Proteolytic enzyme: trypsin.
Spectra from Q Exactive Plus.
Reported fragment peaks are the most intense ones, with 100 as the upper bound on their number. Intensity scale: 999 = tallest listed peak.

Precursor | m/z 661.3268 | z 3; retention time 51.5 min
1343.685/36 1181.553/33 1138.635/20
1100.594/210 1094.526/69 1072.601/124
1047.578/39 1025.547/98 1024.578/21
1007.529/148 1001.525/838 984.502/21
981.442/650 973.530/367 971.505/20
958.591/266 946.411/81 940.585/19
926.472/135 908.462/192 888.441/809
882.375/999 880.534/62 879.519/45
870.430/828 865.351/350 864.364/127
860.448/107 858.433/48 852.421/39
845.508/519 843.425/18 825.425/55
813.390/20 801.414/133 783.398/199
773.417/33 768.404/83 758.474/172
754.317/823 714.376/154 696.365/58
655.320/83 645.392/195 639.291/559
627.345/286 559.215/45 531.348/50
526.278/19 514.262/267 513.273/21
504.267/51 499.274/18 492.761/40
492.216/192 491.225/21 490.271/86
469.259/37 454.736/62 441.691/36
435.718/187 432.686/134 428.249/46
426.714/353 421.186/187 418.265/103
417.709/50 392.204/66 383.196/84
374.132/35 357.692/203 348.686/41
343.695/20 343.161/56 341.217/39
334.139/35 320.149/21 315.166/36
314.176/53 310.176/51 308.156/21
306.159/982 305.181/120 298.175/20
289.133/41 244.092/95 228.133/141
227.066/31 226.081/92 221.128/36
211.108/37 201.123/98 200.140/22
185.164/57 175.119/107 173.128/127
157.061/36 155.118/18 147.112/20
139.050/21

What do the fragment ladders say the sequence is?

Precursor m/z 661.3268, charge 3+, neutral mass 1980.959 Da.

From a start of water plus a proton (19.018), the y ions read from the C-terminal end:
y1 175.119: +156.101 = R
y2 306.159: +131.040 = M
y3 421.186: +115.027 = D
y5 639.291: +218.105 = a gap, perhaps A + F
y6 754.317: +115.026 = D
y7 882.375: +128.058 = Q
y8 981.442: +99.067 = V
y9 1094.526: +113.084 = L/I
y10 1181.553: +87.027 = S
Mass difference, last y ion to MH+: 800.41 = a stretch that the mass alone does not identify

Starting from a proton (1.007), the b series reads from the N-terminus:
b ion 514.262: +513.255 = a stretch that the mass alone does not identify
b ion 627.345: +113.083 = L/I
b ion 714.376: +87.031 = S
b ion 801.414: +87.038 = S
b ion 888.441: +87.027 = S
b ion 1001.525: +113.084 = L/I
b ion 1100.594: +99.069 = V
b ion 1343.685: +243.091 = a gap, perhaps D + Q, or E + N, or G + W

Combined: [513.255]LSSSLVQD[218.105]DMR. These steps give only the mass of each gap. L stands for leucine or isoleucine, which have the same mass.

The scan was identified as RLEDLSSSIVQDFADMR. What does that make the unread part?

Gap 513.255 -> RLED (513.255)
Gap 218.105 -> FA (218.106)
The whole peptide comes to 1980.957 Da, against 1980.959 measured.

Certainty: 99%
Ions assigned:
ion	m/z
y7	882.375
y2	306.159
b9	1001.525
b8-H2O	870.430
y6	754.317
b8	888.441
y8	981.442
y5	639.291
a9	973.530
y7-NH3	865.351
b5	627.345
b4	514.262
b10	1100.594
b6(2+)	357.692
b7-H2O	783.398
b8-H2O(2+)	435.718
y3	421.186
b6	714.376
int. VQ	228.133
y7-H2O(2+)	432.686
b7	801.414
int. LS-CO	173.128
y7-H2O	864.364
a10	1072.601
y1	175.119
a8	860.448
int. LS	201.123
int. QD	244.092
precursor-H2O(3+)	655.320
y9	1094.526
b7-H2O(2+)	392.204
b6-H2O	696.365
int. VQD	343.161
b5(2+)	314.176
int. SIVQ	428.249
b6-H2O(2+)	348.686
y2-NH3	289.133
int. IVQ	341.217
y7(2+)	441.691
b12	1343.685
int. DFA	334.139
y10	1181.553
a7	773.417
int. VQ-CO	200.140
y5(2+)	320.149
y8(2+)	491.225
b9-NH3	984.502